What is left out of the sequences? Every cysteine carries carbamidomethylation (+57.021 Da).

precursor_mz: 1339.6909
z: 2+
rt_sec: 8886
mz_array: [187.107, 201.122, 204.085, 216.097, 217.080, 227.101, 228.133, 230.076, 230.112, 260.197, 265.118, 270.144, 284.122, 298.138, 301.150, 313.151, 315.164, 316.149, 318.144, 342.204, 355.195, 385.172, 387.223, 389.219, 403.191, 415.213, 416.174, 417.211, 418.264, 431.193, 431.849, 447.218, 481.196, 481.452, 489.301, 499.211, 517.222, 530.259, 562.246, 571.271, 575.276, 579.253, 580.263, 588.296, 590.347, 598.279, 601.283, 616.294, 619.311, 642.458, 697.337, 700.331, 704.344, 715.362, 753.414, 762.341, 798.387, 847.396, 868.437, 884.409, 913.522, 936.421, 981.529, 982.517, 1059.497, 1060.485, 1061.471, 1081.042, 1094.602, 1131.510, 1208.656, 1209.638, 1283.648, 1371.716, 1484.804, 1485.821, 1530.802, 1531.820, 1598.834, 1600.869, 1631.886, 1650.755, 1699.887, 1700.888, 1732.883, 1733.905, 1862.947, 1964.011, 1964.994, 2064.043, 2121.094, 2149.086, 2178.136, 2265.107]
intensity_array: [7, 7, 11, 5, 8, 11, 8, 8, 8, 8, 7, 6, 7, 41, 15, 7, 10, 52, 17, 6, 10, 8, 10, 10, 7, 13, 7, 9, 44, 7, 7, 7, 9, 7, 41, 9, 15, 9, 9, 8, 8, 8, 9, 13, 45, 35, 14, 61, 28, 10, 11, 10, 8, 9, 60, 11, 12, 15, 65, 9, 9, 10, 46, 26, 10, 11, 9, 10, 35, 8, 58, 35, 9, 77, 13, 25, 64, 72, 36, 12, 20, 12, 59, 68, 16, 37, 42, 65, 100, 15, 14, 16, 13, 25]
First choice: VTDVSGGVTYTNLYNLLDYTAGTLK
Reliability: high
Formula: C120H188N28O41
Calculated mass: 2677.3487 Da
Precursor mass error: +6.9 ppm
Cleavages seen: 19 of 24
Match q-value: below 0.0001
Protein: fatty acid amide hydrolase (MEDL_8387, A0A8S3QD09)
Position in protein: 453-477
Protein's organism: Mytilus edulis
Marked peaks:
- internal-VS, 187.107
- b2, 201.122
- internal-TN, 216.097
- internal-TD, 217.080
- internal-NL, 228.133
- internal-TAG, 230.112
- y2, 260.197
- internal-TY, 265.118
- b3-H2O, 298.138
- internal-VSGG, 301.150
- internal-GGVT, 315.164
- b3, 316.149
- internal-LLD, 342.204
- a4, 387.223
- b4, 415.213
- y4, 418.264
- y5, 489.301
- a7, 588.296
- y6, 590.347
- b7-H2O, 598.279
- b7, 616.294
- b8, 715.362
- y7, 753.414
- b9-H2O, 798.387
- y8, 868.437
- y9, 981.529
- y17++, 982.517
- y10, 1094.602
- y11, 1208.656
- y12, 1371.716
- y13, 1484.804
- y14, 1598.834
- y15, 1699.887
- y15 13C, 1700.888
- y16, 1862.947
- y17, 1964.011

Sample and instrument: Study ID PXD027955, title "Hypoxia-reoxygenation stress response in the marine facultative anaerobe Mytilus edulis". Source species: Mytilus edulis. The study tests how isolated mitochondria of the blue mussel respond to acute hypoxia-reoxygenation stress (10 min anoxia then 15 min reoxygenation) compared with normoxic controls. Enriched mitochondrial phosphoproteins were analysed by label-free LC-MS/MS in five biological replicates per condition. Sample conditions: material: digestive gland mitochondria; extract: phosphoprotein enrichment; treatment: hypoxia-reoxygenation (10 min anoxia, 15 min reoxygenation). The protease here was trypsin. These spectra were measured on Q Exactive.